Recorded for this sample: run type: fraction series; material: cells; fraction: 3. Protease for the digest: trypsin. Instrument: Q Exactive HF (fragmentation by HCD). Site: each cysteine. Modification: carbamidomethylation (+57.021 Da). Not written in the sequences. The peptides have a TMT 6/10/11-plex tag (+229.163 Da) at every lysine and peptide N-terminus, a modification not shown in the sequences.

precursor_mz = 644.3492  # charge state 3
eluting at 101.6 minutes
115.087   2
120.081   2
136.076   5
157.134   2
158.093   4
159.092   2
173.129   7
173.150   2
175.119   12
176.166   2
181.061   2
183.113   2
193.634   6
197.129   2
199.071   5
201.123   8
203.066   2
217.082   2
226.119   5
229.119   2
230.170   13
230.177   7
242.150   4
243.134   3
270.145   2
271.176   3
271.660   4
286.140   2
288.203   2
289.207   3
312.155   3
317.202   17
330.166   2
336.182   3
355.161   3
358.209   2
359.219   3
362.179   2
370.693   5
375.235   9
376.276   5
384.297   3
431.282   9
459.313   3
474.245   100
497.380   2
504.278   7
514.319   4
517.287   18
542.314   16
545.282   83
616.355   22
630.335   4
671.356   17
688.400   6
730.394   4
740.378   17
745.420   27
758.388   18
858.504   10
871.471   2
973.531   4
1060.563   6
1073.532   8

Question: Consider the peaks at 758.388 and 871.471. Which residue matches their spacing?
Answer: A difference of 113.083 is observed; it matches leucine or isoleucine (L/I), residue mass 113.084.

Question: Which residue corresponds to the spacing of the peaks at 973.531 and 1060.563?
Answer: The two peaks differ by 87.032; this matches serine (S), residue mass 87.032.

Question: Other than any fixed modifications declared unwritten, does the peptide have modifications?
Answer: No, nothing to report.

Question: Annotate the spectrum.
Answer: y1 +R 175.119, y2 +L 288.203, y3 +S 375.235, y4 +E 504.278, y6 +AI 688.400, y7 +G 745.420, y8 +L 858.504, y9 +D 973.531, y10 +S 1060.563, b1 +S 317.202, b3 +PQ 542.314, b4 +E 671.356, b5 +S 758.388, b6 +L 871.471, b8 +SD 1073.532, y1-NH3 158.093, y2-NH3 271.176, y3-NH3 358.209, b5-H2O 740.378, a1 289.207, a3 514.319, a5 730.394, LGA internal 242.150, DLG internal 286.140, ESL-H2O internal 312.155, ESL internal 330.166, PQE internal 355.161, whole tag 230.170

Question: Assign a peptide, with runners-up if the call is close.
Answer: SPQESLSDLGAIESLR
Est. probability: 99%

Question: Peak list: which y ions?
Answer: y1, y2, y3, y4, y6, y7, y8, y9 and y10.

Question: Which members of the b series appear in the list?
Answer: b1, b3, b4, b5, b6 and b8.

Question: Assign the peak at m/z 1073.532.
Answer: m/z 1073.532: b8, the first 8 residues (SPQESLSD), charge 1+.

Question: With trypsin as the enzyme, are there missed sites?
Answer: Missed sites: 0.